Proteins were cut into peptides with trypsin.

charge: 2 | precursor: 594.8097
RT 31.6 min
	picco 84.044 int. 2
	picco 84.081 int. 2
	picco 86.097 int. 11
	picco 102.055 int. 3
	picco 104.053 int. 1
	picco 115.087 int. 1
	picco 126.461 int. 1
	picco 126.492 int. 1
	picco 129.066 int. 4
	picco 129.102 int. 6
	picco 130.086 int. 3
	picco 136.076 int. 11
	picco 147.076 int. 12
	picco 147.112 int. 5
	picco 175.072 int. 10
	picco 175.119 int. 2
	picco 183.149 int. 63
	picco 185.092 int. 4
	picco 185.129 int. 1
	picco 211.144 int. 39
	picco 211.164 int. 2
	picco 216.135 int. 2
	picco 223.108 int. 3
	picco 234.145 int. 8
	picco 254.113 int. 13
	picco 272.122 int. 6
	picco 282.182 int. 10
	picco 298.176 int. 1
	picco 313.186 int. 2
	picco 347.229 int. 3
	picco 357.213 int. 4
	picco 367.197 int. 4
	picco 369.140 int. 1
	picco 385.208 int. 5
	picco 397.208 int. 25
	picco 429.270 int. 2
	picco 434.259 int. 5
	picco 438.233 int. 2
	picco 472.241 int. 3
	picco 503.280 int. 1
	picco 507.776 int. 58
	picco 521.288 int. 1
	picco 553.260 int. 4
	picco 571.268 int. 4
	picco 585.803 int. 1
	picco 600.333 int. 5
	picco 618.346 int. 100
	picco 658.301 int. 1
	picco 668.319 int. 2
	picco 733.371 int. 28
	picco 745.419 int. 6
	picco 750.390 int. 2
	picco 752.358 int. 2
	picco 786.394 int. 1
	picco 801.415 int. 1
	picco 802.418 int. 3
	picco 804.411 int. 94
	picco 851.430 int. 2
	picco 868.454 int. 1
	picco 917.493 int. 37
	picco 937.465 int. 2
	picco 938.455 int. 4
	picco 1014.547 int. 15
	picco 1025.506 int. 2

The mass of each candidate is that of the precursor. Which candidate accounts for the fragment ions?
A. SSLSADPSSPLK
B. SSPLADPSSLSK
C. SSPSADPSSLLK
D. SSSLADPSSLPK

B, sequence SSPLADPSSLSK.

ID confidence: 99%
Fragment assignments: {"y1": 147.112, "y2": 234.145, "y3": 347.229, "y4": 434.259, "y5": 521.288, "y6": 618.346, "y7": 733.371, "y8": 804.411, "y9": 917.493, "y10": 1014.547, "y10²⁺": 507.776, "b2": 175.072, "b3": 272.122, "b4": 385.208, "b6": 571.268, "b7": 668.319, "y1-H2O": 129.102, "y1-NH3": 130.086, "y2-H2O": 216.135, "y5-H2O": 503.280, "y6-H2O": 600.333, "y8-H2O": 786.394, "b3-H2O": 254.113, "b5-H2O": 438.233, "b6-H2O": 553.260, "b10-H2O": 937.465, "a2": 147.076, "a4": 357.213, "prec-H2O²⁺": 585.803, "PL-CO internal": 183.149, "SP internal": 185.092, "LA internal": 185.129, "PL internal": 211.144, "PLA internal": 282.182, "SPL internal": 298.176, "PLAD internal": 397.208, "PSSLS internal": 472.241, "K-NH3 immonium": 84.081, "L/I immonium": 86.097}